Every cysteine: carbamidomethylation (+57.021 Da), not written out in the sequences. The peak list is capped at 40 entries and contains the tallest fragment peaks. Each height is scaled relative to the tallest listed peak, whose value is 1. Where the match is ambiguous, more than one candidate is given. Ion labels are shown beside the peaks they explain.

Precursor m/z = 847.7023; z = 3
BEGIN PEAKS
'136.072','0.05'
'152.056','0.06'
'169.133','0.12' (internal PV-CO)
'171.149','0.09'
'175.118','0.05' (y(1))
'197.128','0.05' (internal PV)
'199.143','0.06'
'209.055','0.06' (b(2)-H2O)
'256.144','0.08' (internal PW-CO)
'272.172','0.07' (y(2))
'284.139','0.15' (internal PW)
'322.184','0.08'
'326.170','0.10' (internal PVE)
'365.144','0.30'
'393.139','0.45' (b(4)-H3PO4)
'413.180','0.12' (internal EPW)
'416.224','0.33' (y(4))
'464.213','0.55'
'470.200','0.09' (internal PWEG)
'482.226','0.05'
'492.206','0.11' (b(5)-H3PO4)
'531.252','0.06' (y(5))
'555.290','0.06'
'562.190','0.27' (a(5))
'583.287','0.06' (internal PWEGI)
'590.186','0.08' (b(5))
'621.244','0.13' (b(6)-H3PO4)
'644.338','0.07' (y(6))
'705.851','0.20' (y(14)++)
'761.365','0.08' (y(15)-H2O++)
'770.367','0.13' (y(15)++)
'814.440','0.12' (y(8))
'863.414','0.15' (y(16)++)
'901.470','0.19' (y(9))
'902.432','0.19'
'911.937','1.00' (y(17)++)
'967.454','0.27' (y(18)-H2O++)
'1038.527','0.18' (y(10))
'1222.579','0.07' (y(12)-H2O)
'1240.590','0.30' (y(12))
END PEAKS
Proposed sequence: (pyro)-QDS(ph)PVEPWEGISDHSGIIDGSPR (confidence 99%)
Chemical formula: C106H158N29O42P
Monoisotopic mass: 2540.0857 Da
Bond coverage: 14 of 22
Source protein: Protein associated with UVRAG as autophagy enhancer (RUBCNL, Q9H714)
Neutral mass: 2540.085 Da
Stretches of unproven order: Q1-V5, G10-I11, S12-D13, G16-I17, G20-S21

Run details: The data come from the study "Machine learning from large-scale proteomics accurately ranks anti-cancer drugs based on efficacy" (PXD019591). This one is from Homo sapiens. Protease for the digest: trypsin. The measurements were made on Q Exactive Plus.